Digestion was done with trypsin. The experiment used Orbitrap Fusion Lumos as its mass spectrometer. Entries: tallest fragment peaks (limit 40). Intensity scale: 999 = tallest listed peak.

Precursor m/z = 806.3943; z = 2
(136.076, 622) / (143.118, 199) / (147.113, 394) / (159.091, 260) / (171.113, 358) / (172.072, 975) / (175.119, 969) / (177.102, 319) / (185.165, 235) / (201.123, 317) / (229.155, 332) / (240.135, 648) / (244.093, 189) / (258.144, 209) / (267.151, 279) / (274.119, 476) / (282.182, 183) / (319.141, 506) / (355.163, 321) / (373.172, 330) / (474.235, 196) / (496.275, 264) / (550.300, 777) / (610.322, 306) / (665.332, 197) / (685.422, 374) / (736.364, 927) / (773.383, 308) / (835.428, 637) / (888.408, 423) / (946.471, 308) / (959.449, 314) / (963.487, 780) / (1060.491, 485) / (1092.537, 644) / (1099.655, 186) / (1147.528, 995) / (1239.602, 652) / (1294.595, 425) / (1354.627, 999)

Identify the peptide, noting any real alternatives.
1) EKDFEQVADFIDR | 90%

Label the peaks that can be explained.
y1+ = 175.12; y4+ = 550.30; y5+ = 665.33; y6+ = 736.36; y7+ = 835.43; y8+ = 963.49; y9+ = 1092.54; y10+ = 1239.60; y11+ = 1354.63; b2+ = 258.14; b3+ = 373.17; b8++ = 474.24; y8-NH3+ = 946.47; b2-H2O+ = 240.14; b3-H2O+ = 355.16; internal VA-CO = 143.12; internal VA = 171.11

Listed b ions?
b2, b3 and b8.